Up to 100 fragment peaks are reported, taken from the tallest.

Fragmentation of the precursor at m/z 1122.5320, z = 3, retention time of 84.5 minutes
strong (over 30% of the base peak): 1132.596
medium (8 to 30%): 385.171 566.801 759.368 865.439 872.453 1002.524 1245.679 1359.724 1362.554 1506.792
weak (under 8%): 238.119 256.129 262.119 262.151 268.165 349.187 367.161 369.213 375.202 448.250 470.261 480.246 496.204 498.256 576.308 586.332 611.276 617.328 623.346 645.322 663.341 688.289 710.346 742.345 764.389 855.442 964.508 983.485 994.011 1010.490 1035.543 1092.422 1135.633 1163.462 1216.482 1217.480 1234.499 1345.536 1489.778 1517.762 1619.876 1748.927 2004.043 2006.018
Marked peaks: 238.119 [internal PGT-H2O], 256.129 [internal PGT], 262.119 [internal FN], 262.151 [y_2], 268.165 [internal PAV], 349.187 [y_3], 369.213 [internal PAVT], 375.202 [internal IFN], 385.171 [b_4-NH3], 448.250 [y_4], 470.261 [internal PAVTT], 498.256 [internal PGTEI], 566.801 [y_12++], 576.308 [y_6], 623.346 [y_13++], 645.322 [internal PGTEIF], 663.341 [y_7], 688.289 [b_8], 764.389 [y_8], 865.439 [y_9], 964.508 [y_10], 994.011 [y_20-NH3++], 1002.524 [y_20++], 1035.543 [y_11], 1092.422 [b_12], 1132.596 [y_12], 1163.462 [b_13], 1216.482 [b_14-H2O], 1217.480 [b_14-NH3], 1234.499 [b_14], 1245.679 [y_13], 1345.536 [b_15-NH3], 1359.724 [y_14], 1362.554 [b_15], 1506.792 [y_15], 1619.876 [y_16], 1748.927 [y_17], 2004.043 [y_20]
Best hit: LNSSGGGDSDMAAAQPGTEIFNLPAVTTSGAVSSR
Match probability: 99%
Chemical formula: C139H225N41O54S; Bond coverage: 20 of 34; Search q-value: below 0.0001; Taxon: Mus musculus

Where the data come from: organism=Mus musculus. The protease here was trypsin. The peptide ions were fragmented by HCD; the mass spectrometer was Q Exactive HF-X.